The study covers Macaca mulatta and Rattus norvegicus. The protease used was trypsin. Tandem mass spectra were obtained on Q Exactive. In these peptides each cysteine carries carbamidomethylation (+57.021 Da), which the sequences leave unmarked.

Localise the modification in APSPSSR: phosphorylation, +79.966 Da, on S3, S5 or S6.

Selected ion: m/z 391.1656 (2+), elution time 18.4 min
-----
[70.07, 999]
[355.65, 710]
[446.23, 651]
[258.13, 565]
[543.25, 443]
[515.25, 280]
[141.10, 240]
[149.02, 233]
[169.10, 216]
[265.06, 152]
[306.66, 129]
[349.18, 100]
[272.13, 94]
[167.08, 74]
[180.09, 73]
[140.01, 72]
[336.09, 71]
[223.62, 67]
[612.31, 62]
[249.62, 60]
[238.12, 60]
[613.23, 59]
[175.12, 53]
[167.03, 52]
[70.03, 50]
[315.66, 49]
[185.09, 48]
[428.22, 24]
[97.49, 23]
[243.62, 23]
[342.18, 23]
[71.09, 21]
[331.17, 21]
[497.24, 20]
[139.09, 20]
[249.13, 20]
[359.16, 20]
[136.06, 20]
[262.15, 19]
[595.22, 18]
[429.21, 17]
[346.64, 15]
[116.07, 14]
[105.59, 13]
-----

Assigned site S3: APS[Phospho]PSSR. With the modification on S3 there is a fit to b3 at 336.09, y3 at 349.18 and y4 at 446.23; with it on S5 there is not. The ions b3 at 336.09, y3 at 349.18 and y4 at 446.23 fit S3 and not S6.

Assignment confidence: 99%
Peak annotations: 70.07 = Imm-P | 141.10 = a2 | 167.08 = int PS-H2O | 169.10 = b2 | 175.12 = y1 | 185.09 = int PS | 223.62 = y4(2+) | 238.12 = b3-H3PO4 | 258.13 = y5-H3PO4(2+) | 262.15 = y2 | 265.06 = int PS[Phospho] | 306.66 = y6-H3PO4(2+) | 331.17 = y3-H2O | 336.09 = b3 | 342.18 = parent-H3PO4(2+) | 346.64 = y6-H2O(2+) | 349.18 = y3 | 355.65 = y6(2+) | 428.22 = y4-H2O | 429.21 = y4-NH3 | 446.23 = y4 | 515.25 = y5-H3PO4 | 595.22 = y5-H2O | 612.31 = y6-H3PO4 | 613.23 = y5